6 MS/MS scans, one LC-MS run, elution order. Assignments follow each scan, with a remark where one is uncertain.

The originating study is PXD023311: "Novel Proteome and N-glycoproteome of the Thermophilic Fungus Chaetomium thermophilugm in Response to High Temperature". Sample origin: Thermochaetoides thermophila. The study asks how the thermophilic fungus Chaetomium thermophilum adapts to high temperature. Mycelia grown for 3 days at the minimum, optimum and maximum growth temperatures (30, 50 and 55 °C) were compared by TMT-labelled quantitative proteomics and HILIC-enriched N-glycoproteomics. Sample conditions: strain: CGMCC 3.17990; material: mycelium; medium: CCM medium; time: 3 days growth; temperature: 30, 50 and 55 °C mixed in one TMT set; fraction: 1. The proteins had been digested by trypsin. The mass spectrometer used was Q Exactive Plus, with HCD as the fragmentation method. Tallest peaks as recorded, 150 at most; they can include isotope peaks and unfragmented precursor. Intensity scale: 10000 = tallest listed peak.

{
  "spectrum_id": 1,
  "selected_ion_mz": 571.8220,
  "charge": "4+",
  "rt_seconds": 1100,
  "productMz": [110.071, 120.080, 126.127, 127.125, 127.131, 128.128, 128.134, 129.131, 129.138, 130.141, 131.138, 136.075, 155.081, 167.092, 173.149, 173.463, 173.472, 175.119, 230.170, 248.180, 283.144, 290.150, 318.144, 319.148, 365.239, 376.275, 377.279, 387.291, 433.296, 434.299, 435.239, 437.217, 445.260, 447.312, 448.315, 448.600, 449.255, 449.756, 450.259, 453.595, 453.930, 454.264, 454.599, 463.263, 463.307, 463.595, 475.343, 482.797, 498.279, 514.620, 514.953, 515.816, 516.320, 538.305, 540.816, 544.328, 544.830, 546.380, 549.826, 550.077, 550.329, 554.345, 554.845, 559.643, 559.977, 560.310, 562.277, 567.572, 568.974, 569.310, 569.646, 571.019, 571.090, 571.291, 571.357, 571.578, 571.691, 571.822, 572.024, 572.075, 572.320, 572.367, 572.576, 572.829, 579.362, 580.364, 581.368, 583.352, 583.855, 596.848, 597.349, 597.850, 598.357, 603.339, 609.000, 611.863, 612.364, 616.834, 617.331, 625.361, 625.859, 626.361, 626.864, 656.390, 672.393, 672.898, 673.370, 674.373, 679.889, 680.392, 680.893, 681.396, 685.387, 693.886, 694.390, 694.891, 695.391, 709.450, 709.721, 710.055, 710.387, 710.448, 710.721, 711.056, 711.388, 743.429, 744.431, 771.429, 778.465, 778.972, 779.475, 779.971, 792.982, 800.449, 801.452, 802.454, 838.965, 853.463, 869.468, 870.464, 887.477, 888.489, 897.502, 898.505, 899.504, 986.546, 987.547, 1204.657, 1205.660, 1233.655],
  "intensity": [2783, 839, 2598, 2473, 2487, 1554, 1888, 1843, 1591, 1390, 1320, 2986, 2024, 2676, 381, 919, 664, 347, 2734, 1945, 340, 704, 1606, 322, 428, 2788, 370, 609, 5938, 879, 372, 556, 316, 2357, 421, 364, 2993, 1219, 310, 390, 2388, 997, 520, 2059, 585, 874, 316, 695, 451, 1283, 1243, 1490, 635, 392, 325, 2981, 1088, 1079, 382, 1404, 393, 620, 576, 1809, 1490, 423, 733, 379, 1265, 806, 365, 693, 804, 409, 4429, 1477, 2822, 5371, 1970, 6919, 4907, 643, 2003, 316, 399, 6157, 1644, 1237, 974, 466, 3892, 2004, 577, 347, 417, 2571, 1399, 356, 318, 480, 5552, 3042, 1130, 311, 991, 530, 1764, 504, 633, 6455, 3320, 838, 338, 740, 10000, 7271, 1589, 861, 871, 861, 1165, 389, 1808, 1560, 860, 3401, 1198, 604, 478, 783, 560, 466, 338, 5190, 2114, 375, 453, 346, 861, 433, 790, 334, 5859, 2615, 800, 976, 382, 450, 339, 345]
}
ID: (tmt)-TNLDK(tmt)YH(cam)PGYFGK(tmt)
Confidence: more likely than not
Assignments:
110.071  Imm-H
120.080  Imm-F
126.127  tag reporter
127.125  tag reporter
127.131  tag reporter
128.128  tag reporter
128.134  tag reporter
129.131  tag reporter
129.138  tag reporter
130.141  tag reporter
131.138  tag reporter
136.075  Imm-Y
155.081  PG internal
230.170  tag ion
318.144  PGY internal
319.148  PGY internal 13C
376.275  y1
377.279  y1 13C
433.296  y2
434.299  y2 13C
445.260  b2
449.255  y6++
449.756  y6++ 13C
450.259  y6++ 13C2
463.263  b7+++
463.595  b7+++ 13C
514.620  b9+++
514.953  b9+++ 13C
515.816  b5++
516.320  b5++ 13C
568.974  b10+++
569.310  b10+++ 13C
569.646  b10+++ 13C2
571.822  p++++
572.075  p++++ 13C
572.320  p++++ 13C2
572.576  p++++ 13C3
580.364  y3
581.368  y3 13C
597.349  b6++
597.850  b6++ 13C
598.357  b6++ 13C2
673.370  b4
674.373  b4 13C
685.387  b7-H2O++
694.390  b7++
694.891  b7++ 13C
695.391  b7++ 13C2
743.429  y4
744.431  y4 13C
771.429  b9++
800.449  y5
801.452  y5 13C
802.454  y5 13C2
897.502  y6
898.505  y6 13C
899.504  y6 13C2

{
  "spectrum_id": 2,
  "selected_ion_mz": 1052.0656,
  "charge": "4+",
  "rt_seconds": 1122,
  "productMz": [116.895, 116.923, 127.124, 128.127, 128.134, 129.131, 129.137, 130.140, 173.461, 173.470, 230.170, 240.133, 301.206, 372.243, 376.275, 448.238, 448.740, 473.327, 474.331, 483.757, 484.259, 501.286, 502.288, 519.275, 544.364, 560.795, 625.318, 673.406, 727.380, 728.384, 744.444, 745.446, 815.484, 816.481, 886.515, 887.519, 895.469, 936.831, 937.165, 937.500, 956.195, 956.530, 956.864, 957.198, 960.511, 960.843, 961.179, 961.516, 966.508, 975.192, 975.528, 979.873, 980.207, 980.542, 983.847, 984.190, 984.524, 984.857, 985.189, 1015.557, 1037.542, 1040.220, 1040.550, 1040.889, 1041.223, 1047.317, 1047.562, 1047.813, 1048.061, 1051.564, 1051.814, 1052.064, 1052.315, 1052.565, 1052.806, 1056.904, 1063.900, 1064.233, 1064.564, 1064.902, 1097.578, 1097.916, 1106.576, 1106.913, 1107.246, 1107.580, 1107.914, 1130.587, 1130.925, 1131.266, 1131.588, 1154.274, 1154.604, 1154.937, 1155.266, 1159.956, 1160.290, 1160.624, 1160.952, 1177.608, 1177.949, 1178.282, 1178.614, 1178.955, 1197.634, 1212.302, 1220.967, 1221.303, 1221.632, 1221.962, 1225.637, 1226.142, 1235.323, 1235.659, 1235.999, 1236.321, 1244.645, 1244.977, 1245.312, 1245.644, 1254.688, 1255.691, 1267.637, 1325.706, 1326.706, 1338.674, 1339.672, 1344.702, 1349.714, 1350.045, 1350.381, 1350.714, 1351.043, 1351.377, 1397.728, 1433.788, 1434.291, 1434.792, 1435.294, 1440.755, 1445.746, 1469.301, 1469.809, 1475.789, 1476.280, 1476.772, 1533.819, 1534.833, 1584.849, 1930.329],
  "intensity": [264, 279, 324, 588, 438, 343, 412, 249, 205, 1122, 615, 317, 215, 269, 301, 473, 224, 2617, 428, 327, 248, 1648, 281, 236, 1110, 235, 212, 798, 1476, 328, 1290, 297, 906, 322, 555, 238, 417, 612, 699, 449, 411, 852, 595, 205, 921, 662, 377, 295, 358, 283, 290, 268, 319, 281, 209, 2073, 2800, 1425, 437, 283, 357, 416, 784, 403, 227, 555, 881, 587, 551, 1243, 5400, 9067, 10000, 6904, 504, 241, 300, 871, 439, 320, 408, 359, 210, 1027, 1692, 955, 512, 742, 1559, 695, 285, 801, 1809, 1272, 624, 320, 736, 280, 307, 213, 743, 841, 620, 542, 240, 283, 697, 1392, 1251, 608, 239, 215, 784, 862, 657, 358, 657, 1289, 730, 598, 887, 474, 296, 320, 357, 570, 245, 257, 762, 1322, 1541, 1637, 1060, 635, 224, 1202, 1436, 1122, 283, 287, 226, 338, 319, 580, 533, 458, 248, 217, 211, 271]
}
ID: (tmt)-AAEPEPAAATEAPAEEAK(tmt)K(tmt)EEAAPAAEAAAEAPK(tmt) picked at isotope +1
Confidence: almost certain
Modified residues: a TMT 6/10/11-plex tag on the N-terminus, a TMT 6/10/11-plex tag on K18, a TMT 6/10/11-plex tag on K19 and a TMT 6/10/11-plex tag on K34 | Explained intensity: 85% | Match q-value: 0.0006 | Protein: Meiotic expression up-regulated protein 6 PH domain-containing protein (CTHT_0073550, G0SHV9)
Assignments:
127.124  tag reporter
128.127  tag reporter
128.134  tag reporter
129.131  tag reporter
129.137  tag reporter
130.140  tag reporter
230.170  tag ion
240.133  PAA internal
301.206  b1
372.243  b2
376.275  y1
473.327  y2
474.331  y2 13C
501.286  b3
502.288  b3 13C
544.364  y3
673.406  y4
727.380  b5
728.384  b5 13C
744.444  y5
745.446  y5 13C
815.484  y6
816.481  y6 13C
886.515  y7
887.519  y7 13C
895.469  b7
936.831  b21+++
937.165  b21+++ 13C
937.500  b21+++ 13C2
956.195  y22+++
956.530  y22+++ 13C
956.864  y22+++ 13C2
957.198  y22+++ 13C3
960.511  b22+++
960.843  b22+++ 13C
961.179  b22+++ 13C2
961.516  b22+++ 13C3
966.508  b8
979.873  y23+++
980.207  y23+++ 13C
980.542  y23+++ 13C2
984.190  b23+++
984.524  b23+++ 13C
984.857  b23+++ 13C2
985.189  b23+++ 13C3
1015.557  y8
1037.542  b9
1040.220  b25+++
1040.550  b25+++ 13C
1040.889  b25+++ 13C2
1041.223  b25+++ 13C3
1047.317  p-H2O++++
1047.562  p-NH3++++
1047.813  p-NH3++++ 13C
1048.061  p-NH3++++ 13C2
1051.814  p++++
1052.064  p++++ 13C
1052.315  p++++ 13C2
1052.565  p++++ 13C3
1063.900  b26+++
1064.233  b26+++ 13C
1064.564  b26+++ 13C2
1064.902  b26+++ 13C3
1106.913  b27+++
1107.246  b27+++ 13C
1107.580  b27+++ 13C2
1107.914  b27+++ 13C3
1130.587  b28+++
1130.925  b28+++ 13C
1131.266  b28+++ 13C2
1154.274  b29+++
1154.604  b29+++ 13C
1154.937  b29+++ 13C2
1155.266  b29+++ 13C3
1159.956  y29+++
1160.290  y29+++ 13C
1160.624  y29+++ 13C2
1160.952  y29+++ 13C3
1177.949  b30+++
1178.282  b30+++ 13C
1178.614  b30+++ 13C2
1178.955  b30+++ 13C3
1220.967  b31+++
1221.303  b31+++ 13C
1221.632  b31+++ 13C2
1221.962  b31+++ 13C3
1235.323  y31+++
1235.659  y31+++ 13C
1235.999  y31+++ 13C2
1244.645  b32+++
1244.977  b32+++ 13C
1245.312  b32+++ 13C2
1245.644  b32+++ 13C3
1254.688  y11
1255.691  y11 13C
1267.637  b11
1338.674  b12
1339.672  b12 13C
1433.788  y22++
1434.291  y22++ 13C
1434.792  y22++ 13C2
1435.294  y22++ 13C3
1469.301  y23++
1469.809  y23++ 13C
1475.789  b23++
1476.280  b23++ 13C
1476.772  b23++ 13C2
1533.819  y24++

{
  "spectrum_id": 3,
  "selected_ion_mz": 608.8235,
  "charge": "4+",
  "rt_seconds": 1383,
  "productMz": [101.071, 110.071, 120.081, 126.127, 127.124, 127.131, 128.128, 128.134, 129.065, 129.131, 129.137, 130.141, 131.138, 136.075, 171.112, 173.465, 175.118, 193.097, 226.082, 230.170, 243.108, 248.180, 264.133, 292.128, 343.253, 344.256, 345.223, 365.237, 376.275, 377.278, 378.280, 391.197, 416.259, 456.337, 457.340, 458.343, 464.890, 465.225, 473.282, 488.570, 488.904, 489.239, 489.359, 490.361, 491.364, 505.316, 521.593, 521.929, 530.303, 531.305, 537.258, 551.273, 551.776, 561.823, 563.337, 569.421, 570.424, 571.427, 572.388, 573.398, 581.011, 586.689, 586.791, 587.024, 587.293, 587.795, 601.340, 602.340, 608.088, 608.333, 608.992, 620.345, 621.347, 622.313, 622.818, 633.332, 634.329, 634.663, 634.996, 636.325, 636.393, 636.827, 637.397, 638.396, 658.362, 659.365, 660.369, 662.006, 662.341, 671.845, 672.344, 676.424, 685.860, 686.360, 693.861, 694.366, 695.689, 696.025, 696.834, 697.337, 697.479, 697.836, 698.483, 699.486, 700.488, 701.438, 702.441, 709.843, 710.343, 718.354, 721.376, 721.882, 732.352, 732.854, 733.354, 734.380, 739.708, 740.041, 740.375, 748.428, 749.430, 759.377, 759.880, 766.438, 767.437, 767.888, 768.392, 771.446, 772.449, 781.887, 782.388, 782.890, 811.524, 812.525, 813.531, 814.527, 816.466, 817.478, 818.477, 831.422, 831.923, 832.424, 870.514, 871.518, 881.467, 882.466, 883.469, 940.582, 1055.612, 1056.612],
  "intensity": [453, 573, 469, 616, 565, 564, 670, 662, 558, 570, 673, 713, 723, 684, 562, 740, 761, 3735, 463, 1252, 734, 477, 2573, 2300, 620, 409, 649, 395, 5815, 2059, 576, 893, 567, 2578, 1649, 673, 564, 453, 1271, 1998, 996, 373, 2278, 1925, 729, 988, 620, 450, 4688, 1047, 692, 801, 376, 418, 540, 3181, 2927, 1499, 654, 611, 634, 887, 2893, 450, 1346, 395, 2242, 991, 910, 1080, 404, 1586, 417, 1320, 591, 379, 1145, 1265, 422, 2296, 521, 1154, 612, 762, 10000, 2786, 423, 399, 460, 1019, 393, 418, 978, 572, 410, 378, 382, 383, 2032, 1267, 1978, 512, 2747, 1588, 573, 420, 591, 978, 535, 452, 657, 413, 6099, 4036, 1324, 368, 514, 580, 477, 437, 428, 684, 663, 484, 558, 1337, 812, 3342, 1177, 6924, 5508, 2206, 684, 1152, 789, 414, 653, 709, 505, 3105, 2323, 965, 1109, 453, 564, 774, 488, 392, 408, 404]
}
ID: (tmt)-YAVIDH(cam)EYDAVVIGAGGAGLR
Confidence: less likely
Runners-up: (tmt)-YAVIDHEYD(cam)AVVIGAGGAGLR (less likely); (tmt)-YAVID(cam)HEYDAVVIGAGGAGLR (less likely); (tmt)-YAVIDHE(cam)YDAVVIGAGGAGLR (less likely)
Assignments, taking the likeliest candidate:
110.071  Imm-H
126.127  tag reporter
127.124  tag reporter
127.131  tag reporter
128.128  tag reporter
128.134  tag reporter
129.131  tag reporter
129.137  tag reporter
130.141  tag reporter
131.138  tag reporter
136.075  Imm-Y
175.118  y1
230.170  tag ion
243.108  GAGG internal
345.223  y3
365.237  a1
416.259  y4
473.282  y5
530.303  y6
531.305  y6 13C
563.337  b3
601.340  y7
602.340  y7 13C
658.362  y8
659.365  y8 13C
660.369  y8 13C2
676.424  b4
696.834  b9++
697.337  b9++ 13C
697.836  b9++ 13C2
732.352  b10++
732.854  b10++ 13C
733.354  b10++ 13C2
771.446  y9
772.449  y9 13C
781.887  b11++
782.388  b11++ 13C
782.890  b11++ 13C2
831.422  b12++
831.923  b12++ 13C
832.424  b12++ 13C2
870.514  y10
871.518  y10 13C

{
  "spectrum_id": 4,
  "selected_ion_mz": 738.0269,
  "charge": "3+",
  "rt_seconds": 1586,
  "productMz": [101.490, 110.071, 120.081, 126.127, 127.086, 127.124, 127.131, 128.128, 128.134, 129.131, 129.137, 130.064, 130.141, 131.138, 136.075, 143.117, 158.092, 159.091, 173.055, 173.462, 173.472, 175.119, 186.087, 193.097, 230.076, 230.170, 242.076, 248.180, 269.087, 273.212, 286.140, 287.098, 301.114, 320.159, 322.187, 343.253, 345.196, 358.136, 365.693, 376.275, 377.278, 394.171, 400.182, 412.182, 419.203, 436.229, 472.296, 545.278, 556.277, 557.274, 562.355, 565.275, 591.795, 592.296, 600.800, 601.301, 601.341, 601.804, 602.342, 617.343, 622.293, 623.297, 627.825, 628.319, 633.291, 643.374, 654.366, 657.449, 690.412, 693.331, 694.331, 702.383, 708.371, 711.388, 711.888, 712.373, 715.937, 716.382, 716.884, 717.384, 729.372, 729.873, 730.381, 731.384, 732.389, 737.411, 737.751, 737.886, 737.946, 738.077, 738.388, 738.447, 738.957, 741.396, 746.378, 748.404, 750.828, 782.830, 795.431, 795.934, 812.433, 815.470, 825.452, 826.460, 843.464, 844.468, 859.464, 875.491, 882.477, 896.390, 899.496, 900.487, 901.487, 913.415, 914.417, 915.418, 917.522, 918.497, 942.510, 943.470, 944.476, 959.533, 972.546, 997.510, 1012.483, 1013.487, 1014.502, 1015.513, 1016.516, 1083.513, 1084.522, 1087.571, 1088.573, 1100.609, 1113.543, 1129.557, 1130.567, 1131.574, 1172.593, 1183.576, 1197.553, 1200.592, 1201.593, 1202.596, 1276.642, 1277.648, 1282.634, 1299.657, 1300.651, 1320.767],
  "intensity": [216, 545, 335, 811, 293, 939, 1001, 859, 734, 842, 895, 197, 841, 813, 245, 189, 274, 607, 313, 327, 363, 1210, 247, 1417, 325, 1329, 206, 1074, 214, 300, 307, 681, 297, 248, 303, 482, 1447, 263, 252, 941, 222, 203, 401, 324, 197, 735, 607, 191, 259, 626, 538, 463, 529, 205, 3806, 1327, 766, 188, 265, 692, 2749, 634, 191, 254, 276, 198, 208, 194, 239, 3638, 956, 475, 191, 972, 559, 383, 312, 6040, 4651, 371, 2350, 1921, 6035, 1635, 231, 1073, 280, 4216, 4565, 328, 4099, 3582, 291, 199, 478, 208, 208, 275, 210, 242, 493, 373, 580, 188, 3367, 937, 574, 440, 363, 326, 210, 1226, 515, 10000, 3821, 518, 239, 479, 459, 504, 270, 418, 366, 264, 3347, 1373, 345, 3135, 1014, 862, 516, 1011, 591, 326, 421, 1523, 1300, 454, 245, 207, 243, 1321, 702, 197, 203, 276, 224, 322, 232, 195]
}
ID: no reliable match

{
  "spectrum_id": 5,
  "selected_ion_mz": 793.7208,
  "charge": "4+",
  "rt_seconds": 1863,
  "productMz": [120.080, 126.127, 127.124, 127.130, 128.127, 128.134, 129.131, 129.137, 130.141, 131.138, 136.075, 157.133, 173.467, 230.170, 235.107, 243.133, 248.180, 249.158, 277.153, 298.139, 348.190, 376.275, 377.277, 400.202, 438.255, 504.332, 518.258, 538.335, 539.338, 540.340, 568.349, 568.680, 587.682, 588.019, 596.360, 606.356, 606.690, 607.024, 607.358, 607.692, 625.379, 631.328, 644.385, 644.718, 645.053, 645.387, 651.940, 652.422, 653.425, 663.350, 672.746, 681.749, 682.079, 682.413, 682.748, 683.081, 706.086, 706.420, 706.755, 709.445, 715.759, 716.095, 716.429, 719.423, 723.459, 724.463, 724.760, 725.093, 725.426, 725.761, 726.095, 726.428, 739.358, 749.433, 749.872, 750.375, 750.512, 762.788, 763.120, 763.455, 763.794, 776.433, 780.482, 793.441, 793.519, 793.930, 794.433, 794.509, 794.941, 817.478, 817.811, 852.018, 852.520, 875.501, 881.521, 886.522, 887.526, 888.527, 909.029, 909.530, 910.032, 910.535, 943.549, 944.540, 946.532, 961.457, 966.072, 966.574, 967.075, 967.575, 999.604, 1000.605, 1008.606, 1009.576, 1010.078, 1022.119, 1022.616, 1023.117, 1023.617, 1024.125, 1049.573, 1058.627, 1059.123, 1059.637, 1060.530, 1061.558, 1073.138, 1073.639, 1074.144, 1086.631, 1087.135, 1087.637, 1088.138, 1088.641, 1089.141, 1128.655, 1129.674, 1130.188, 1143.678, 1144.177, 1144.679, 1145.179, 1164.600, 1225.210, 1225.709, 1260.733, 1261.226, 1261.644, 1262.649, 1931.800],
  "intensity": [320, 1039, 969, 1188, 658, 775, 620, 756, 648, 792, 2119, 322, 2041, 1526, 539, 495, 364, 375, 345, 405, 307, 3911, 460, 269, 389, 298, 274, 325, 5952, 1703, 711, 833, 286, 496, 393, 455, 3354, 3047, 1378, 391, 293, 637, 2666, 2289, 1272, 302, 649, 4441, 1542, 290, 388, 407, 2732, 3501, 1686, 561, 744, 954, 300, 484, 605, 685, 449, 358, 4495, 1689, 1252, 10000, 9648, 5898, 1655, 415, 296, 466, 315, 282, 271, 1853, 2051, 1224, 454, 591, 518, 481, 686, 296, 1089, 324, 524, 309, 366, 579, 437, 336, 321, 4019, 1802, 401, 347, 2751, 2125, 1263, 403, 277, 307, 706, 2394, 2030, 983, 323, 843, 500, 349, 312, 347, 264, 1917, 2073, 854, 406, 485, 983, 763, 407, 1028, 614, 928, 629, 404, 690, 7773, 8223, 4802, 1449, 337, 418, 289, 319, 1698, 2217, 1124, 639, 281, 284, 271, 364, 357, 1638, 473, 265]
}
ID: unidentified

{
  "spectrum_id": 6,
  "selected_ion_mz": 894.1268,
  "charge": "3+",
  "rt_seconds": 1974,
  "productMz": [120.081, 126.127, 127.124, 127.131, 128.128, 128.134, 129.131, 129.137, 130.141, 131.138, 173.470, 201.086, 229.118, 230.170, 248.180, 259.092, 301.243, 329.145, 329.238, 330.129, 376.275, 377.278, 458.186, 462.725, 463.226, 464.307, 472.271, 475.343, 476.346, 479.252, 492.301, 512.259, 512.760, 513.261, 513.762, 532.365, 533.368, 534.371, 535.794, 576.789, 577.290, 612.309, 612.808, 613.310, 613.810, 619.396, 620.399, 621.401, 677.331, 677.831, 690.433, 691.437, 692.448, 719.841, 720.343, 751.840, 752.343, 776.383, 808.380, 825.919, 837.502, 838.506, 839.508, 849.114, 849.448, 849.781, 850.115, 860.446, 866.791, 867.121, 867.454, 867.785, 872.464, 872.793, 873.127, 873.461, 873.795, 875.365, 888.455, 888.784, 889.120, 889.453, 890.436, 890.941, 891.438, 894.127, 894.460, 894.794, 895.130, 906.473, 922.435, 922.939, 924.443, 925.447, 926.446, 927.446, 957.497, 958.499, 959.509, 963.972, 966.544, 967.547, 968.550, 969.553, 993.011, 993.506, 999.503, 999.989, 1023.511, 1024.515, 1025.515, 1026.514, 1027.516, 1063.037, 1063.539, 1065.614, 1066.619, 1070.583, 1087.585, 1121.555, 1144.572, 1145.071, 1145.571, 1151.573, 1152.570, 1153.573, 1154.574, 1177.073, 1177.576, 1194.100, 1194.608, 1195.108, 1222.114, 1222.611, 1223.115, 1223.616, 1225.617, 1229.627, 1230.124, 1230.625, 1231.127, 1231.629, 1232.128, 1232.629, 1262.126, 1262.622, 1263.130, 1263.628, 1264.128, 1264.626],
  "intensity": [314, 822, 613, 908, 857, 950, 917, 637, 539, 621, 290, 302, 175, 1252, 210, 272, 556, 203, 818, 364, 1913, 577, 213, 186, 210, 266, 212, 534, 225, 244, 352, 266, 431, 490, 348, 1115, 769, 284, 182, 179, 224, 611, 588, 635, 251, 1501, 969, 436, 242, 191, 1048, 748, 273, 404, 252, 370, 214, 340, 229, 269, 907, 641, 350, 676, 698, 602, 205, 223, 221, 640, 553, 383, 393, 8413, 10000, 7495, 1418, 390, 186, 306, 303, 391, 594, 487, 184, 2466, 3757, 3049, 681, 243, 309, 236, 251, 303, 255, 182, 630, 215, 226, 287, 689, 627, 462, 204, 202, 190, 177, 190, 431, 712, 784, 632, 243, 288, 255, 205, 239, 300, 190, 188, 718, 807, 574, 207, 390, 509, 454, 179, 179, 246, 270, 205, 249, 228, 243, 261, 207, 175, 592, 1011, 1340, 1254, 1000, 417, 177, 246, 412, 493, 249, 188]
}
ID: (tmt)-VYGM(ox)NNVQAEELVEFASGVK(tmt) plus a sodium ion in place of a proton (+21.982 Da), site not determined
Confidence: highly likely
Protein: ATP synthase subunit alpha (CTHT_0073120, G0SHR7)
Assignments:
120.081  Imm-F
126.127  tag reporter
127.124  tag reporter
127.131  tag reporter
128.128  tag reporter
128.134  tag reporter
129.131  tag reporter
129.137  tag reporter
130.141  tag reporter
131.138  tag reporter
230.170  tag ion
301.243  a1
329.145  QAE internal
329.238  b1
376.275  y1
377.278  y1 13C
464.307  a2
475.343  y2
476.346  y2 13C
492.301  b2
532.365  y3
533.368  y3 13C
534.371  y3 13C2
619.396  y4
620.399  y4 13C
621.401  y4 13C2
690.433  y5
691.437  y5 13C
837.502  y6
838.506  y6 13C
839.508  y6 13C2
860.446  b6-CH4SO
872.793  p-CH4SO+++
873.127  p-CH4SO+++ 13C
873.461  p-CH4SO+++ 13C2
873.795  p-CH4SO+++ 13C3
888.455  p-NH3+++
888.784  p-NH3+++ 13C
889.120  p-NH3+++ 13C2
889.453  p-NH3+++ 13C3
894.127  p+++
894.460  p+++ 13C
894.794  p+++ 13C2
895.130  p+++ 13C3
924.443  b6
959.509  b7-CH4SO
966.544  y7
967.547  y7 13C
968.550  y7 13C2
969.553  y7 13C3
993.011  y16++
993.506  y16++ 13C
1023.511  b7
1065.614  y8
1066.619  y8 13C
1151.573  b8